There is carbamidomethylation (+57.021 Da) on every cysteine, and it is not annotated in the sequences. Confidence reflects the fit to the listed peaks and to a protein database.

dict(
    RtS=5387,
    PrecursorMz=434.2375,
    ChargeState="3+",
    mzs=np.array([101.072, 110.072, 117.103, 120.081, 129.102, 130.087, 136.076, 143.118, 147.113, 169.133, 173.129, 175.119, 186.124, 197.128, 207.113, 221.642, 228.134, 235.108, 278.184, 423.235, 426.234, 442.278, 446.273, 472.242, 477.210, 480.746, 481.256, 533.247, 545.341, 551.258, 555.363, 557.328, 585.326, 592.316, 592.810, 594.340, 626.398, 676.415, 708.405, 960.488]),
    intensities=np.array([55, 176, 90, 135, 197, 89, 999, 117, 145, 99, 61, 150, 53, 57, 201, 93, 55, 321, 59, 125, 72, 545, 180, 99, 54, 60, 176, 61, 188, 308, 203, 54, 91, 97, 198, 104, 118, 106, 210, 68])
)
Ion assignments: 101.07 is immonium Q, 110.07 is immonium H, 136.08 is immonium Y, 175.12 is y1, 228.13 is b2, 423.24 is y7^2, 446.27 is y4, 480.75 is y8^2, 545.34 is y5, 592.32 is y10-18^2, 592.81 is y10-17^2, 708.41 is y6, 960.49 is y8
Potential peptides:
1) VQIDHYVSIAR, 99%
Mods: none
Formula: C58H93N17O17
Calculated monoisotopic mass: 1299.6935 Da
Mass error: -2.2 ppm
Share of listed intensity explained: 41%
Protein's organism: Gallus gallus
Residues whose order the peaks leave open: V1-Q2, S8-A10

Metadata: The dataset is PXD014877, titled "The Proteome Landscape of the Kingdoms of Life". Conditions of this sample: organism: Gallus gallus; fraction: high-pH fraction 7. Proteins were proteolysed with trypsin. MS instrument: Q Exactive | fragmentation: HCD.